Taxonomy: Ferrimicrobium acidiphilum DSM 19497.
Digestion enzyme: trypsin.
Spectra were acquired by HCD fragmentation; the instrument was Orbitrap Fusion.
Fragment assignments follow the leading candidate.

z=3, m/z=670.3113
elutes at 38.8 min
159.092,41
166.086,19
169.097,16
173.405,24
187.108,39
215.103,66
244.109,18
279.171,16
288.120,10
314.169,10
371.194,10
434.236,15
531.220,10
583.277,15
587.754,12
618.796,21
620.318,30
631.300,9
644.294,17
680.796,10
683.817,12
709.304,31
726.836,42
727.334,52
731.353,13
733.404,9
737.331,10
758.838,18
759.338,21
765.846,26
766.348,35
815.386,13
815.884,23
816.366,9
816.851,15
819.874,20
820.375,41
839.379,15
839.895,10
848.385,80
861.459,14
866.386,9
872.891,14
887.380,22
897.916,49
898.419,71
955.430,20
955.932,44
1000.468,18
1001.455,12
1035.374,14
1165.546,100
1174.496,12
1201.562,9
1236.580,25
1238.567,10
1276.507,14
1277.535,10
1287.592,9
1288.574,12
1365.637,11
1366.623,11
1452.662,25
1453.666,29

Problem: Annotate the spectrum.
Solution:
| m/z | ion |
|---|---|
| 166.09 | y1 |
| 279.17 | y2 |
| 731.35 | y5 |
| 1165.55 | y9 |
| 583.28 | y9++ |
| 1236.58 | y10 |
| 618.80 | y10++ |
| 1365.64 | y11 |
| 1452.66 | y12 |
| 726.84 | y12++ |
| 819.87 | y13++ |
| 848.39 | y14++ |
| 897.92 | y15++ |
| 955.43 | y16++ |
| 215.10 | b2 |
| 314.17 | b3 |
| 371.19 | b4 |
| 839.38 | y14-H2O++ |
| 187.11 | a2 |
| 169.10 | internal-AP |
| 244.11 | internal-GW |
| 288.12 | internal-SEA |
| 159.09 | immonium W |
| 727.33 | y12++ iso1 |
| 898.42 | y15++ iso1 |
| 955.93 | y16++ iso1 |
| 1453.67 | y12 iso1 |

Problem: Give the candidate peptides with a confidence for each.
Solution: VDVGWSEAPEAHHWELF (prob. 0.99)

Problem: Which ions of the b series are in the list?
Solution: b2, b3 and b4.

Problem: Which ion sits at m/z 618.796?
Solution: The ion observed at m/z 618.796 is y10++. It represents the last 10 residues (APEAHHWELF), charge 2+.

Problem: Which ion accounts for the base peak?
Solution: That's y9 at m/z 1165.546, in other words the last 9 residues (PEAHHWELF), charge 1+.

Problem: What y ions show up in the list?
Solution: y1, y2, y5, y9, y10, y11, y12, y13, y14, y15 and y16.